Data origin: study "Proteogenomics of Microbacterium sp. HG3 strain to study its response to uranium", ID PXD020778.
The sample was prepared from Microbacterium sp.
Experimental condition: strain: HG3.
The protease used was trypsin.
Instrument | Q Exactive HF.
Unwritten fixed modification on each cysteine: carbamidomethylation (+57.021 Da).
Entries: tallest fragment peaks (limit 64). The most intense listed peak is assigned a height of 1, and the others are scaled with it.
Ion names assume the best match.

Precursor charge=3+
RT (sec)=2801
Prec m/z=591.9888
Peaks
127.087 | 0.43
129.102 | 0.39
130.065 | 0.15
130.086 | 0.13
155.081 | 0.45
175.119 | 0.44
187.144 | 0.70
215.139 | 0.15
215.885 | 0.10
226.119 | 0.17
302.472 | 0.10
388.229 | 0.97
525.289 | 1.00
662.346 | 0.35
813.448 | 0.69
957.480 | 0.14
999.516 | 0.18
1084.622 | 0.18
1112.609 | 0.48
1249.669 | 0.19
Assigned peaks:
175.12 y1
388.23 y4
525.29 y5
662.35 y6
215.14 b2
813.45 b7
999.52 b8
1112.61 b9
1249.67 b10
187.14 a2
Rank 1: TLLVRDDWLHHGVGR (99%)
Elemental formula: C79H124N26O21; Calculated monoisotopic mass: 1772.9434 Da; Precursor error: +0.6 ppm; Cleavages seen: 7 of 14; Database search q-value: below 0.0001; From protein: Amino-acid N-acetyltransferase (NMQ05_15685, A0ACD4B4W9); Location: 72-86; Precursor neutral mass: 1772.945 Da; Stretches of unproven order: T1-L2, L3-D7, G12-G14